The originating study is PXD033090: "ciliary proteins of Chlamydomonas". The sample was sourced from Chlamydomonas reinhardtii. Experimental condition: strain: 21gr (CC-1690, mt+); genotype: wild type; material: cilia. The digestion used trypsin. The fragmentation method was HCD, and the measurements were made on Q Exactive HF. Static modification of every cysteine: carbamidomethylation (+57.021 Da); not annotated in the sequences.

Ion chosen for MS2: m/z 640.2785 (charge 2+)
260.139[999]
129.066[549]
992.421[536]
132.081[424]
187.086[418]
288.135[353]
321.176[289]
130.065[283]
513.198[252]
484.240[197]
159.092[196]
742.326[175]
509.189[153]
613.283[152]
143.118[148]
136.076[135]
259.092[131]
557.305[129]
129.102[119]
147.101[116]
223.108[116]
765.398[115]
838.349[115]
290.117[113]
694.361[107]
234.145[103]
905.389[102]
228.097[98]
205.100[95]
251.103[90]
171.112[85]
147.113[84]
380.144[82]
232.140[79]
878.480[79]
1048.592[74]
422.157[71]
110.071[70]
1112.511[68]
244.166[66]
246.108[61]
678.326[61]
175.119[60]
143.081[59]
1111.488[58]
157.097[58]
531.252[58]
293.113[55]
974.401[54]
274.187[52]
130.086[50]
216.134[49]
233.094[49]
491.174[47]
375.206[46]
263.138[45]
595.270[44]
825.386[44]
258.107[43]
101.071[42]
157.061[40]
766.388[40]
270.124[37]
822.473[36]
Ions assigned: 147.113 (y1) | 234.145 (y2) | 321.176 (y3) | 484.240 (y4) | 613.283 (y5) | 742.326 (y6) | 905.389 (y7) | 992.421 (y8) | 288.135 (b2) | 129.102 (y1-18) | 130.086 (y1-17) | 216.134 (y2-18) | 595.270 (y5-18) | 270.124 (b2-18) | 260.139 (a2) | 223.108 (int(SY-28)) | 251.103 (int(SY)) | 259.092 (int(EE)) | 293.113 (int(YE)) | 380.144 (int(SYE)) | 422.157 (int(YEE)) | 509.189 (int(SYEE)) | 136.076 (immonium Y) | 159.092 (immonium W)
Candidate peptides:
1. TWSYEEYSSK (0.99)
Modifications: none
Theoretical neutral mass: 1278.5404 Da
Precursor error: +1.6 ppm
Matched intensity: 49%
Backbone bonds with an ion: 8 of 9
Source protein: AAA+ ATPase domain-containing protein (CHLRE_16g685450v5, A0A2K3CUR8)
Protein's organism: Chlamydomonas reinhardtii
Measured neutral mass: 1278.542 Da
Order not shown by the fragments: T1-W2
Probably mixed in: TMGLIAHPGEVR (2+, m/z 640.84): 175.119 (y1) | 233.094 (b2) | 274.187 (y2) | 290.117 (b3) | 557.305 (y5) | 694.361 (y6) | 765.398 (y7) | 878.480 (y8) | 1048.592 (y10)